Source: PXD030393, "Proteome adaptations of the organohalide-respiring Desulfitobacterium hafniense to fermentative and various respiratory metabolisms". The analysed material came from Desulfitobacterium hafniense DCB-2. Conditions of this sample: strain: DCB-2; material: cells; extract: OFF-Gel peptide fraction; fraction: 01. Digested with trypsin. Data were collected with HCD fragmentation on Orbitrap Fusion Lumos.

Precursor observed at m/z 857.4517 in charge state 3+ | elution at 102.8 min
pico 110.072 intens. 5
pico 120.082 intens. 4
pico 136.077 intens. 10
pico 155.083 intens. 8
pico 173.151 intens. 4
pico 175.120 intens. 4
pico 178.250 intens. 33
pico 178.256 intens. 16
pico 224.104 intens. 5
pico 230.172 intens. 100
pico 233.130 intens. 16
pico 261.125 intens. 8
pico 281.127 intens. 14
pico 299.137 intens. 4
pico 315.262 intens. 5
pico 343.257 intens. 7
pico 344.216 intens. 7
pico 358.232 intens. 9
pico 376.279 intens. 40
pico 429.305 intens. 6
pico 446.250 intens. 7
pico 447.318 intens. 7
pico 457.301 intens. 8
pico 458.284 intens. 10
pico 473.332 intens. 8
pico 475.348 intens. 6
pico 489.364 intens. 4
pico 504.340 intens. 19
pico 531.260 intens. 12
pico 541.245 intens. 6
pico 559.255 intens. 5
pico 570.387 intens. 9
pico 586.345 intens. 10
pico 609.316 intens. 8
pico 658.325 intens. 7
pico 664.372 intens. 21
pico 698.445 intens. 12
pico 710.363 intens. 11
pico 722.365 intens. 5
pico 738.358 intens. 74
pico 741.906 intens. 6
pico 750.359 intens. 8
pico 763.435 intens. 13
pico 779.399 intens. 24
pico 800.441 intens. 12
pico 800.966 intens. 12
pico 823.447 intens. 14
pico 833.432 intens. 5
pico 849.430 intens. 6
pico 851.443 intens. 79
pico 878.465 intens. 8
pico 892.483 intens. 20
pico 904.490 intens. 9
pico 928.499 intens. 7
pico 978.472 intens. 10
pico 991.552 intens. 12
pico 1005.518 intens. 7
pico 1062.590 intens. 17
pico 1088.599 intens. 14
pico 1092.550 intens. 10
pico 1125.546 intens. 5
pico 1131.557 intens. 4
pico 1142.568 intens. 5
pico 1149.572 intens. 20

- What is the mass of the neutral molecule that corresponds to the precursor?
  2569.333 Da, where the mass equals 3 times (m/z − 1.00728).

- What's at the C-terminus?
  It is lysine (K).

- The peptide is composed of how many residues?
  It has 20 residues.

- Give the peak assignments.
  136.08 Imm-Y, 155.08 int PG, 230.17 cleaved tag, 233.13 int PY-CO, 261.13 int PY, 299.14 int PGSG, 376.28 y_1, 429.31 y_2-H2O, 446.25 b_2, 447.32 y_2, 504.34 y_3, 559.26 int PGSGPY, 609.32 b_3, 664.37 y_4, 710.36 a_4, 738.36 b_4, 779.40 y_5, 823.45 a_5, 833.43 b_5-H2O, 851.44 b_5, 892.48 y_6, 991.55 y_7, 1005.52 b_7, 1062.59 y_8, 1092.55 b_8, 1131.56 b_9-H2O, 1149.57 b_9

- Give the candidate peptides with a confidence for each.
  [TMT6plex]-ESYEIPGSGPYVAVLDC[Carbamidomethyl]GAK[TMT6plex]
Reliability: 0.99